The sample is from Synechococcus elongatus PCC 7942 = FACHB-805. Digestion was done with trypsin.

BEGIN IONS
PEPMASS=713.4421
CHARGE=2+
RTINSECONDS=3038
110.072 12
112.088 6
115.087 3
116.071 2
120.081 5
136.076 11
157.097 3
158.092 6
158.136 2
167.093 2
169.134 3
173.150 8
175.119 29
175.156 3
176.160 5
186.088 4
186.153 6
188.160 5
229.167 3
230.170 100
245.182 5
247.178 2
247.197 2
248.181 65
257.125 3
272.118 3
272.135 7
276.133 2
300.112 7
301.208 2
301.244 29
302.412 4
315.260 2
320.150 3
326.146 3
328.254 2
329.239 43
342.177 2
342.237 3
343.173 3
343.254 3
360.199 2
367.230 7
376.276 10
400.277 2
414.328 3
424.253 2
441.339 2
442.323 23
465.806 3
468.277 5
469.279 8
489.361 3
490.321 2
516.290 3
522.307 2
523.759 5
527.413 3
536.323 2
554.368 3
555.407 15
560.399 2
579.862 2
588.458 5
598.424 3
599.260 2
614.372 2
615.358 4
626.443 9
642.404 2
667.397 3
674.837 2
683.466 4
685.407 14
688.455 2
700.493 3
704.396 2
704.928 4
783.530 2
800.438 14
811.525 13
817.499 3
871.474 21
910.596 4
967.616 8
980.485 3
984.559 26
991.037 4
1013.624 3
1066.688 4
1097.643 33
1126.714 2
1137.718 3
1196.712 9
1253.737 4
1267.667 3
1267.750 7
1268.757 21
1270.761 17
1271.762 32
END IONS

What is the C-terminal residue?
That is arginine (R).

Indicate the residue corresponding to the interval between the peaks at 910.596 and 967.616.
A residue mass of 57.021, that of glycine (G), matches the observed gap of 57.020.

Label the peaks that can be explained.
| m/z | ion |
|---|---|
| 175.119 | y1 |
| 360.199 | y3 |
| 516.290 | y5 |
| 615.358 | y6 |
| 800.438 | y8 |
| 871.474 | y9 |
| 984.559 | y10 |
| 1097.643 | y11 |
| 329.239 | b1 |
| 442.323 | b2 |
| 555.407 | b3 |
| 626.443 | b4 |
| 683.466 | b5 |
| 811.525 | b6 |
| 910.596 | b7 |
| 967.616 | b8 |
| 1066.688 | b9 |
| 1137.718 | b10 |
| 158.092 | y1-NH3 |
| 272.135 | y2-NH3 |
| 343.173 | y3-NH3 |
| 301.244 | a1 |
| 414.328 | a2 |
| 527.413 | a3 |
| 783.530 | a6 |
| 704.928 | precursor-NH3^2 |
| 257.125 | int. AGQ |
| 342.177 | int. GQVG |
| 112.088 | Imm-R-NH3 |
| 230.170 | whole tag |

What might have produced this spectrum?
(tmt)-VILAGQVGVANR
Confidence: 99%

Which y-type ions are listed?
y1, y3, y5, y6, y8, y9, y10 and y11.

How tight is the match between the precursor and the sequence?
Taking 713.4406 as the calculated m/z, the error equals +2.1 ppm.